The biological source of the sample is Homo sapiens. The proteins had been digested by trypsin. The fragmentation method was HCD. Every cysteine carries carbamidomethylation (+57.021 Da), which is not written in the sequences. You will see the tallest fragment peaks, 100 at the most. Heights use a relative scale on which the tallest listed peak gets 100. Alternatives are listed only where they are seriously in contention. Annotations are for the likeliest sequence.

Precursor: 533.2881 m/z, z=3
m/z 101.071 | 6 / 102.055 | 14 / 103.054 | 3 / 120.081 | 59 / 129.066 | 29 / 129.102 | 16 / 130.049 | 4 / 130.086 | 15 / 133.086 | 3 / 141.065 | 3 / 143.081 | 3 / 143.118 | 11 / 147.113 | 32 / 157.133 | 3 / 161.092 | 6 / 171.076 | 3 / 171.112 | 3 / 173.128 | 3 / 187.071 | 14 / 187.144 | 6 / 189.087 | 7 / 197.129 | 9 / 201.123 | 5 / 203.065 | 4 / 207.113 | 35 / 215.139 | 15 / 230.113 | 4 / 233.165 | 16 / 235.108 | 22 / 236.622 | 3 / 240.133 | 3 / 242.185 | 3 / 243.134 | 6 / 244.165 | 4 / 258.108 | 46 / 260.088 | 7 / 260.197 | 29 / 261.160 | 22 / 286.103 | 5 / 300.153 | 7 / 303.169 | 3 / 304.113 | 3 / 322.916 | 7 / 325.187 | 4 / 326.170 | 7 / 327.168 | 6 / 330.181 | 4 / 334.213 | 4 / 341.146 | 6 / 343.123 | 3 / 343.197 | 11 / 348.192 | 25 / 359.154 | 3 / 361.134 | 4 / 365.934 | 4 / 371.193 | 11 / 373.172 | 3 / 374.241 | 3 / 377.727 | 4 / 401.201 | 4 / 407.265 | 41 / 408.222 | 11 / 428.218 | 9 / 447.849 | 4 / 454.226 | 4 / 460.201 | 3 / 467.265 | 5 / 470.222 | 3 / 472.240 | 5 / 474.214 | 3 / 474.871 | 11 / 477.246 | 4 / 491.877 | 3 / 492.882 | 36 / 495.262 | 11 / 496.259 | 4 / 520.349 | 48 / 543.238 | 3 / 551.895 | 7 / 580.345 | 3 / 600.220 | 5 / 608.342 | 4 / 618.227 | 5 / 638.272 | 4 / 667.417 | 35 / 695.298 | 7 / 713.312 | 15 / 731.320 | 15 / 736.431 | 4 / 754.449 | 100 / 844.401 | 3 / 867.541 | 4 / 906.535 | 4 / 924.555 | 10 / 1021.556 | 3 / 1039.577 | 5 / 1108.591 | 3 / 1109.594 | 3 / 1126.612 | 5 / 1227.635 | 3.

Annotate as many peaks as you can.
{"a2": 101.07, "Imm-E": 102.06, "Imm-F": 120.08, "b2": 129.07, "y1-H2O": 129.10, "y1-NH3": 130.09, "int GL-CO": 143.12, "y1": 147.11, "int TS-CO": 161.09, "int TS-H2O": 171.08, "int GL": 171.11, "int LS-CO": 173.13, "int GE": 187.07, "int IT-CO": 187.14, "int TS": 189.09, "int IT-H2O": 197.13, "int LS": 201.12, "int SD": 203.07, "int SF-CO": 207.11, "int IT": 215.14, "a3": 230.11, "int FL-CO": 233.17, "int SF": 235.11, "y2-H2O": 242.19, "int EI": 243.13, "b3": 258.11, "int SDG": 260.09, "y2": 260.20, "int FL": 261.16, "int TSD-H2O": 286.10, "int GEI": 300.15, "int TSD": 304.11, "int LSF-H2O": 330.18, "y5^2": 334.21, "a4": 343.20, "int LSF": 348.19, "int TSDG": 361.13, "b4": 371.19, "int SDGL": 373.17, "int LFL": 374.24, "y6^2": 377.73, "int GEIT": 401.20, "y3": 407.27, "b5-H2O": 454.23, "b5": 472.24, "int SFLF": 495.26, "y4": 520.35, "y5": 667.42, "b8-H2O": 713.31, "b8": 731.32, "y6": 754.45, "b9": 844.40, "y7": 867.54, "y8": 924.56, "y9": 1039.58, "y10-NH3": 1109.59, "y10": 1126.61}

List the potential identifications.
AGEITSDGLSFLFLK (99%)

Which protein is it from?
LINE-1 type transposase domain-containing protein 1 (L1TD1, Q5T7N2), residues 347 to 361.